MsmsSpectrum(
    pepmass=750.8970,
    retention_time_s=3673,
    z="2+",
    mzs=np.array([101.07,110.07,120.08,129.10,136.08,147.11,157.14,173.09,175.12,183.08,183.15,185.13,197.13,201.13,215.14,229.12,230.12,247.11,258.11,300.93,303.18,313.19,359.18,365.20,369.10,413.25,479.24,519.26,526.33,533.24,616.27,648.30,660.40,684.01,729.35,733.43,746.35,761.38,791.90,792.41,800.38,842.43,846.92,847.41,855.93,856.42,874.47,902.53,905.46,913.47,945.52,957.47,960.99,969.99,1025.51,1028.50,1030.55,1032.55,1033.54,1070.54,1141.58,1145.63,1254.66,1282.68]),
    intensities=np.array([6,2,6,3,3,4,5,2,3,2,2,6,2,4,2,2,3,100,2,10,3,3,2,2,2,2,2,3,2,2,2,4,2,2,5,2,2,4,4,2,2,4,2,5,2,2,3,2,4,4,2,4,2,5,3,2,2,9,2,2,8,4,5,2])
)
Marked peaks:
| m/z | ion |
|---|---|
| 247.11 | y2+ |
| 616.27 | b5+ |
| 729.35 | b6+ |
| 842.43 | b7+ |
| 957.47 | b8+ |
| 479.24 | b8++ |
| 1070.54 | b9+ |
| 1141.58 | b10+ |
| 1254.66 | b11+ |
| 157.14 | int. IA-CO |
| 185.13 | int. IA |
| 201.13 | int. ID-CO |
| 229.12 | int. ID |
| 413.25 | int. IDIA |
Putative peptide: DEENKIIDIAIPM 99%
Molecular formula: C65H109N15O23S
Precursor error: +16.8 ppm
Backbone bonds with an ion: 7 of 12
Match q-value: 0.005
Protein: Acetaldehyde dehydrogenase (BTBSAS_20015, A0A1D2LUF8)
Measured neutral mass: 1499.779 Da
Order not shown by the fragments: D1-K5, P12-M13

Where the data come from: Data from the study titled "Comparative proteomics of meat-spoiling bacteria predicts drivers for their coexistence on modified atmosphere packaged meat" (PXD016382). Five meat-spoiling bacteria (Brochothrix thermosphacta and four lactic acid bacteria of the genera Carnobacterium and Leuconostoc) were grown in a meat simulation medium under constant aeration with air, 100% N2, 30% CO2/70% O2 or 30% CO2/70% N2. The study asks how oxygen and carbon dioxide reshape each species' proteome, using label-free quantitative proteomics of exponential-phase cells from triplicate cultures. Experimental condition: material: bacterial cells; medium: meat simulation medium; time: exponential growth phase. Proteolytic enzyme: trypsin. Fragmentation: HCD; instrument: Q Exactive HF-X.